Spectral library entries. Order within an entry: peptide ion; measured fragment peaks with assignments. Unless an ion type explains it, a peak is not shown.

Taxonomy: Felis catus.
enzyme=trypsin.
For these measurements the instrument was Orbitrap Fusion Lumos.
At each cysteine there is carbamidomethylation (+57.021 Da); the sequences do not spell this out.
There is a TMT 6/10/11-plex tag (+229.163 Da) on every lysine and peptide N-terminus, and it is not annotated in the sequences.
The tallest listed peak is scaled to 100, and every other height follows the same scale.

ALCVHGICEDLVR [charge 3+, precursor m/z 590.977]
110.071 82 imm H
133.043 12 imm C(cam)
175.119 28 y1
195.087 9 HG internal
230.170 23 intact tag
387.271 28 y3
405.107 11 CED internal
405.729 33 b5++
414.291 30 b2
434.239 43 b6++
490.781 10 b7++
502.299 11 y4
546.325 18 a3
549.772 17 y9++
574.322 78 b3
631.341 9 y5
645.395 21 a4
673.391 52 b4
692.832 36 b10++
791.371 48 y6
904.453 21 y7
961.476 100 y8
1098.533 27 y9
Assignment confidence: confident

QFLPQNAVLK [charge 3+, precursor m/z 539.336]
120.080 28 imm F
226.118 20 PQ internal
230.170 25 intact tag
340.161 18 PQN internal
358.227 7 b1
376.275 52 y1
489.359 80 y2
505.296 32 b2
588.428 31 y3
618.380 100 b3
773.506 14 y5
843.489 24 b5
Assignment confidence: confident